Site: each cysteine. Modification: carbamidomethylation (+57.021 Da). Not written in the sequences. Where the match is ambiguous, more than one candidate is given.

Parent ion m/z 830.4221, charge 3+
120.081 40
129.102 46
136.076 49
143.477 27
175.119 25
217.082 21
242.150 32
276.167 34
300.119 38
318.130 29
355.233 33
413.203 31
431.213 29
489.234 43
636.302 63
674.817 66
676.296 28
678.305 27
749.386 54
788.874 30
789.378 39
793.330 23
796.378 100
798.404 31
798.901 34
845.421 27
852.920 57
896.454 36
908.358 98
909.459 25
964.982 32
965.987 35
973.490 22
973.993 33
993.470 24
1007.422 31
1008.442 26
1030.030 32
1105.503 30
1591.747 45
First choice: TDTIIQLLPEFLYH[Oxidation]LSNGNER
Estimated confidence: possible
Marked peaks:
mz,ion
796.378,y13(2+)
674.817,y11-NH3(2+)
852.920,y14(2+)
136.076,Y immonium
1591.747,y13
120.081,F immonium
789.378,y7
300.119,b3-H2O
355.233,internal-IIQ
973.993,y16(2+) isotope
242.150,internal-IQ
1030.030,y17(2+)
964.982,y16-NH3(2+)
413.203,b4-H2O
1105.503,y9
318.130,b3
431.213,b4
676.296,y6
175.119,y1
909.459,y15(2+)
973.490,y16(2+)
217.082,b2

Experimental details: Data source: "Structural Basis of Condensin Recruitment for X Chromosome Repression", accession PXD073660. Sample species: Caenorhabditis elegans. Sample details: treatment: BS3 cross-linking; dose: 0.5 mM BS3; extract: in-gel trypsin digest of cross-linked bands. Digestion: trypsin. Instrument | Orbitrap Ascend.